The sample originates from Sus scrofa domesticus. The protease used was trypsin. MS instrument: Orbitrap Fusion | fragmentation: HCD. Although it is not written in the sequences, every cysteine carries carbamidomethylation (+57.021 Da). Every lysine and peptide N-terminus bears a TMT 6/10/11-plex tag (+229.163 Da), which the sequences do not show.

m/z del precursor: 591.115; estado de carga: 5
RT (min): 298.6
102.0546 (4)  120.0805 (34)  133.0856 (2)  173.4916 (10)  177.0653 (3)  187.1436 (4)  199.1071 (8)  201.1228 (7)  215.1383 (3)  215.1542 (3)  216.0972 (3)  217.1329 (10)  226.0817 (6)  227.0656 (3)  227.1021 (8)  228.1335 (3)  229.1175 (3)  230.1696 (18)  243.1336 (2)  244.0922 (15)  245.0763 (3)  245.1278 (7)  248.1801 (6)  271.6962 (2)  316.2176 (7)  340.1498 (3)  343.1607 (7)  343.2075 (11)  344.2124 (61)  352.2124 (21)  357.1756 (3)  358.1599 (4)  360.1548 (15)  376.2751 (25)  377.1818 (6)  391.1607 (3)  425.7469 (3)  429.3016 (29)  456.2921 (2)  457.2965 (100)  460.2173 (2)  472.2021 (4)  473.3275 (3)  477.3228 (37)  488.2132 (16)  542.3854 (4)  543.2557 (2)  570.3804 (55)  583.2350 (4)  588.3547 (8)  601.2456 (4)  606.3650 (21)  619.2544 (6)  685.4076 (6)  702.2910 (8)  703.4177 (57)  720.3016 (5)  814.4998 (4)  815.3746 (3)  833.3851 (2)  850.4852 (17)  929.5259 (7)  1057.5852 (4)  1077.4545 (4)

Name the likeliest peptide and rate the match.
NIIPFDQMTIEDLNEVFPETK (99%)

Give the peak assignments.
{"102.05": "immonium E", "120.08": "immonium F", "187.14": "internal TI-CO", "199.11": "internal PE-CO", "201.12": "internal DL-CO", "215.14": "internal TI", "216.10": "internal DQ-CO", "217.13": "internal PF-CO", "227.07": "internal ED-H2O", "227.10": "internal PE", "228.13": "internal LN", "229.12": "internal DL", "230.17": "intact tag", "243.13": "internal IE", "244.09": "internal DQ", "245.08": "internal ED", "245.13": "internal PF", "316.22": "a1", "340.15": "internal IED-H2O", "343.16": "internal DLN", "343.21": "y4-H2O²⁺", "344.21": "b1", "352.21": "y4²⁺", "357.18": "internal LNE", "358.16": "internal IED", "360.15": "internal PFD", "376.28": "y1", "391.16": "internal FDQ", "425.75": "y5²⁺", "429.30": "a2", "457.30": "b2", "472.20": "internal EDLN", "477.32": "y2", "488.21": "internal PFDQ", "542.39": "a3", "570.38": "b3", "588.35": "y3-H2O", "606.37": "y3", "619.25": "internal PFDQM", "685.41": "y4-H2O", "703.42": "y4", "720.30": "internal PFDQMT", "814.50": "b5", "850.49": "y5", "929.53": "b6", "1057.59": "b7"}

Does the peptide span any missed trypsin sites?
It has none.

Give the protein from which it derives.
ATP synthase peripheral stalk subunit d, mitochondrial (ATP5PD, A0A8D0MU98), residues 134 to 154; it is shared, with other genes numbering 1.

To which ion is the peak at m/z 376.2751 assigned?
Peak at m/z 376.2751, assigned y1: the last residue (K), charge 1+.